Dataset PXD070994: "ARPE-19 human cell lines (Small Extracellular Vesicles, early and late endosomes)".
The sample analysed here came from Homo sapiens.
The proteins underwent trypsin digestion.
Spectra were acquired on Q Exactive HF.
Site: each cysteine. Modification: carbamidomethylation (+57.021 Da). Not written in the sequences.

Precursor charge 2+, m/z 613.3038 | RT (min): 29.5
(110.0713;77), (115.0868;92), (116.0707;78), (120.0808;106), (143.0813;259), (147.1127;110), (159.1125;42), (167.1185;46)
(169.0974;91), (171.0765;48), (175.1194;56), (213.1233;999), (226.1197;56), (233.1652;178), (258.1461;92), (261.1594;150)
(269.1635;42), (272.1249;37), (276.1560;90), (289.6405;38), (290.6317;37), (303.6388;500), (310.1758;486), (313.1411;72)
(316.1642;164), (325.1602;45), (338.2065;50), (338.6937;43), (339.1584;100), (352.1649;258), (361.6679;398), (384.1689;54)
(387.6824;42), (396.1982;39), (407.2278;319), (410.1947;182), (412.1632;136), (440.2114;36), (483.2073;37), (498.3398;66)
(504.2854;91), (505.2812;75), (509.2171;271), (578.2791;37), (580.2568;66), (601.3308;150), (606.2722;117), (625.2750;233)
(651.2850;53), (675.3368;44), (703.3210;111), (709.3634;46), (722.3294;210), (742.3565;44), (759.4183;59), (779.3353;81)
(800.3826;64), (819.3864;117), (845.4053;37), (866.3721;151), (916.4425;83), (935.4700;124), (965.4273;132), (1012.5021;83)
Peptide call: AAAPGPCPPPPPP
Confidence: confident, 99%
Mods: only the fixed ones; Molecular formula: C56H84N14O15S; Monoisotopic mass: 1224.5961 Da; Intensity explained: 46%; Bonds covered: 8 of 12; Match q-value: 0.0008; From protein: Transmembrane glycoprotein NMB (GPNMB, Q14956); Protein positions: 317-329; Protein's organism: Homo sapiens; Measured neutral mass: 1224.593 Da; Order not shown by the fragments: P4-C7
Annotation:
213.12: y2
310.18: y3
407.23: y4
509.22: internal-PGPCP
143.08: b2
625.28: b7
722.33: b8
601.33: y6
412.16: internal-PGPC
606.27: internal-PGPCPP
819.39: b9
115.09: a2
504.29: y5
1012.50: y10
916.44: b10
116.07: y1
226.12: internal-APG